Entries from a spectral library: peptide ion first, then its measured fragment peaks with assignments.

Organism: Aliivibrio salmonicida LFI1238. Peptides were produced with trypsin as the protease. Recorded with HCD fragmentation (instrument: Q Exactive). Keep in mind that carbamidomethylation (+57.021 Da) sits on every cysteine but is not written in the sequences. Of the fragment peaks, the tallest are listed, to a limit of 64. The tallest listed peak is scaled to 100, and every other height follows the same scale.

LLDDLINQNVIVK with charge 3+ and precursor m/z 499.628
MZ=110.072|INT=7
MZ=120.081|INT=38
MZ=129.102|INT=35 (y1-H2O)
MZ=130.065|INT=28
MZ=130.086|INT=38 (y1-NH3)
MZ=132.077|INT=10
MZ=136.076|INT=11
MZ=143.118|INT=12
MZ=147.113|INT=69 (y1)
MZ=154.159|INT=6
MZ=158.092|INT=6
MZ=175.119|INT=12
MZ=183.113|INT=10
MZ=185.165|INT=10 (int. VI-CO)
MZ=186.124|INT=9 (int. NV-CO)
MZ=191.118|INT=15
MZ=199.180|INT=86 (a2)
MZ=201.123|INT=15 (int. LD-CO)
MZ=213.159|INT=10 (int. VI)
MZ=214.118|INT=17 (int. NV)
MZ=226.082|INT=15
MZ=227.175|INT=47 (b2)
MZ=228.134|INT=5 (int. IN)
MZ=229.118|INT=21 (int. LD)
MZ=231.061|INT=16 (int. DD)
MZ=243.109|INT=27 (int. NQ)
MZ=246.181|INT=44 (y2)
MZ=267.243|INT=14
MZ=295.238|INT=10
MZ=298.140|INT=6
MZ=316.150|INT=9
MZ=323.098|INT=6
MZ=325.150|INT=7
MZ=327.202|INT=10 (int. NVI)
MZ=340.125|INT=10
MZ=342.177|INT=10 (int. QNV)
MZ=342.202|INT=22 (b3)
MZ=344.145|INT=100 (int. LDD)
MZ=357.151|INT=14 (int. NQN)
MZ=359.265|INT=27 (y3)
MZ=390.223|INT=6
MZ=411.223|INT=12
MZ=412.204|INT=6
MZ=429.234|INT=18 (a4)
MZ=439.193|INT=12
MZ=439.219|INT=9 (b4-H2O)
MZ=452.225|INT=12
MZ=456.220|INT=21 (int. NQNV)
MZ=457.229|INT=71 (b4)
MZ=458.333|INT=14 (y4)
MZ=525.289|INT=11
MZ=535.249|INT=5
MZ=542.318|INT=24 (a5)
MZ=551.293|INT=17
MZ=552.277|INT=6
MZ=569.304|INT=7
MZ=570.313|INT=24 (b5)
MZ=572.377|INT=22 (y5)
MZ=622.330|INT=23
MZ=683.406|INT=8
MZ=700.433|INT=12 (y6)
MZ=735.413|INT=5
MZ=797.450|INT=14
MZ=814.477|INT=32 (y7)
Chance of being right: 0.99